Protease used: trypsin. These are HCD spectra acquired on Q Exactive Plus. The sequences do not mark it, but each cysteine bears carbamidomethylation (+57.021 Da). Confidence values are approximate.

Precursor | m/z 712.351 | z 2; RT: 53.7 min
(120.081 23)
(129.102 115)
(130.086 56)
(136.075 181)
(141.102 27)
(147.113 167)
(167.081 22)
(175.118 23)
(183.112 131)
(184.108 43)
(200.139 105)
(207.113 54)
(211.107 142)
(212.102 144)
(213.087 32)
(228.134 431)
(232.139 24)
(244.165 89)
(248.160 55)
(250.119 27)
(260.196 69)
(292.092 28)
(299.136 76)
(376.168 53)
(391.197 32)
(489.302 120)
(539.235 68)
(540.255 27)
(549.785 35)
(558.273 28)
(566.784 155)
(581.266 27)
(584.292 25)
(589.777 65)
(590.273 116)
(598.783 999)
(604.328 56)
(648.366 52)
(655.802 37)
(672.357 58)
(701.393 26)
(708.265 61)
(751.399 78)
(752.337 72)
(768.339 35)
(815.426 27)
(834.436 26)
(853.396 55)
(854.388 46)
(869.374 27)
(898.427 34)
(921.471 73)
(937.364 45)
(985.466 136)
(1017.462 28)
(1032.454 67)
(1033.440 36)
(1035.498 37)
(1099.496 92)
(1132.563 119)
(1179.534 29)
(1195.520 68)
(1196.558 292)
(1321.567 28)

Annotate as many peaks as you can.
ion	m/z
y1 +K	147.113
y2 +I	260.196
y4 +TQ	489.302
y5 +D	604.328
y6 +F	751.399
y7 +M(ox)	898.427
y8 +S	985.466
y10 +PN	1196.558
y10^2	598.783
y11^2 +N	655.802
b2 +IN	228.134
y1-H2O	129.102
y1-NH3	130.086
y7-CH4SO	834.436
y8-CH4SO	921.471
y10-CH4SO	1132.563
y10-NH3	1179.534
y10-CH4SO^2	566.784
y10-H2O^2	589.777
y10-NH3^2	590.273
b2-NH3	211.107
a2	200.139
int. NP-CO	184.108
int. NP	212.102
int. PNS	299.136
int. PNSM(ox)FD	708.265
immonium F	120.081

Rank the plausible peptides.
INPNSM(ox)FDTQIK
How sure: 0.99

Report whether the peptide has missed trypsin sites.
None present.

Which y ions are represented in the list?
y1, y2, y4, y5, y6, y7, y8, y10 and y11.